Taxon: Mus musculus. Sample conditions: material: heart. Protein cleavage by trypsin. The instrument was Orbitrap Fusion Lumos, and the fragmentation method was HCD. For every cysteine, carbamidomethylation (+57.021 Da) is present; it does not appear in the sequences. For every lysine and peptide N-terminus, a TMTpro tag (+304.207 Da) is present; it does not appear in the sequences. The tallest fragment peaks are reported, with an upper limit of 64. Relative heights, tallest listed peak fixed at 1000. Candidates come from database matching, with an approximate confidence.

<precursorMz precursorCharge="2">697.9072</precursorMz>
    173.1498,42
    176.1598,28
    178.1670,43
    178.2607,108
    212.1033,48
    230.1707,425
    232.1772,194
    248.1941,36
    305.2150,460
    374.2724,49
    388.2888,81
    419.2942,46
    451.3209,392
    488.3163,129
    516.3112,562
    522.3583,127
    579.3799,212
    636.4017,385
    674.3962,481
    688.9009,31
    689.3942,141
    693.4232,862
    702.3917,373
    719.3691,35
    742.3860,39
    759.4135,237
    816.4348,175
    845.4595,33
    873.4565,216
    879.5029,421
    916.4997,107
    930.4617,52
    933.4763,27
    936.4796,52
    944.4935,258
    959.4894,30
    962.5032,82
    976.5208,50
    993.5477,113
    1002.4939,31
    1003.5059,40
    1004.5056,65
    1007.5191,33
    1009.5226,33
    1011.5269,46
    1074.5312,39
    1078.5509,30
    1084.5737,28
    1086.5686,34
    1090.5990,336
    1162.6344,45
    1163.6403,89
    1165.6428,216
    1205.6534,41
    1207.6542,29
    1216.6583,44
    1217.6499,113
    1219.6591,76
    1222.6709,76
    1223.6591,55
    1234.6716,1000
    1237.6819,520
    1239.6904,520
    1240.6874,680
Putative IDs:
  PNWGGGAK: 0.99
PTMs: only the fixed ones
Elemental formula: C51[13C]14H101N13[15N]4O16
Monoisotopic mass: 1393.7963 Da
Matched intensity: 51%
Bonds covered: 7 of 7
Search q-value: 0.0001
Taxon: Mus musculus
Observed mass: 1393.800 Da
Residues the ladder does not order: none
Assignments: cleaved tag = 305.2150, a1 = 374.2724, y1 = 451.3209, a2 = 488.3163, b2 = 516.3112, y2 = 522.3583, y3 = 579.3799, y4 = 636.4017, a3 = 674.3962, precursor-H2O++ = 688.9009, precursor-NH3++ = 689.3942, y5 = 693.4232, b3 = 702.3917, b4-NH3 = 742.3860, b4 = 759.4135, b5 = 816.4348, a6 = 845.4595, b6 = 873.4565, y6 = 879.5029, a7 = 916.4997, b7 = 944.4935, y7-NH3 = 976.5208, y7 = 993.5477